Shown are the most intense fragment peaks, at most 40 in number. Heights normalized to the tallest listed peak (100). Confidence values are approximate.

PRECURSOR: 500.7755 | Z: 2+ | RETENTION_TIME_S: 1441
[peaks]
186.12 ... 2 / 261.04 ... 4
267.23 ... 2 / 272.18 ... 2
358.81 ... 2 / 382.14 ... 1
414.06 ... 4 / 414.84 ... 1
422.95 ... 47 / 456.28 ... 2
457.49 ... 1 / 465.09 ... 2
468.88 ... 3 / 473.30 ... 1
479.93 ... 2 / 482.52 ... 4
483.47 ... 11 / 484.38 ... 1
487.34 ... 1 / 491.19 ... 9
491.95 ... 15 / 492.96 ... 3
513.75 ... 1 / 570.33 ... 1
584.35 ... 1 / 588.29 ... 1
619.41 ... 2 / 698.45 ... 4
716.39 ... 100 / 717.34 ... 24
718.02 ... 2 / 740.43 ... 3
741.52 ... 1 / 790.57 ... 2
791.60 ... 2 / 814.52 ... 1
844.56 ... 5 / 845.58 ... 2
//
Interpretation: GVKPQTEGGK
How sure: firm
Mods: none
Molecular formula: C42H73N13O15
Error: +1.5 ppm
Backbone bonds with an ion: 4 of 9
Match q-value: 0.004
From protein: Arabinogalactan oligomer / maltooligosaccharide transport system substrate-binding protein (SAMN02745229_03142, A0A1M6BE07)
Protein's organism: Butyrivibrio fibrisolvens
Precursor neutral mass: 999.536 Da
Termini: one end was not made by the enzyme
Order not shown by the fragments: G1-V2, P4-Q5, T6-E7, G8-K10
Fragment annotation:
* 261.04 = y_3
* 358.81 = y_7 2+
* 422.95 = y_8 2+
* 491.19 = y_5
* 491.95 = prec-H2O 2+
* 698.45 = y_7-H2O
* 716.39 = y_7
* 717.34 = y_7 isotope
* 740.43 = b_7
* 741.52 = b_7 isotope
* 844.56 = y_8
* 845.58 = y_8 isotope

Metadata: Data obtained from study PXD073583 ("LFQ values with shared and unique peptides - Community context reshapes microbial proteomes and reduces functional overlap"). Experimental condition: medium: YCFA medium. The digestion used trypsin. Tandem mass spectra were obtained by CID. Low-resolution MS/MS; allow 0.5 m/z on fragment masses.